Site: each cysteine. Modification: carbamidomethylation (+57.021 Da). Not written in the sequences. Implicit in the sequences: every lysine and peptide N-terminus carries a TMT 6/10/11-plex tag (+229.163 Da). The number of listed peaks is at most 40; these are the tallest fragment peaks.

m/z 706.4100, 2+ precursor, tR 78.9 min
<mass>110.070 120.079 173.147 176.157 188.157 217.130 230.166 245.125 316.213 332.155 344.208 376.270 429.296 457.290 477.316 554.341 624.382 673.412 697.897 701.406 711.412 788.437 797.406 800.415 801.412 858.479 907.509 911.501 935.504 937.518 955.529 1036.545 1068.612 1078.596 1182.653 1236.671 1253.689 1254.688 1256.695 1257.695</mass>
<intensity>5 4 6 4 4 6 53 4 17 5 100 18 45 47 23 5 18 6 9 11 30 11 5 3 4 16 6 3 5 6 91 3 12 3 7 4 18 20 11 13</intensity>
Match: NLPFSFTK
Posterior probability: 99%
Close rivals: n/a
Modified residues: only the fixed ones | Molecular formula: C62[13C]8H108N12[15N]2O16 | Precursor error: -15.7 ppm | Explained intensity: 83% | Bonds covered: 7 of 7 | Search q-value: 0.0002 | Stretches of unproven order: none
Matched peaks: 120.079 = immonium F; 217.130 = internal PF-CO; 230.166 = tag ion; 245.125 = internal PF; 316.213 = a1; 332.155 = internal PFS; 344.208 = b1; 376.270 = y1; 429.296 = a2; 457.290 = b2; 477.316 = y2; 554.341 = b3; 624.382 = y3; 673.412 = a4; 697.897 = precursor-NH3(2+); 701.406 = b4; 711.412 = y4; 788.437 = b5; 858.479 = y5; 907.509 = a6; 935.504 = b6; 937.518 = y6-H2O; 955.529 = y6; 1036.545 = b7; 1068.612 = y7

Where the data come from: The sample was taken from Mus musculus. Proteins were proteolysed with trypsin. Mass spectrometer Orbitrap Exploris 240, fragmentation HCD.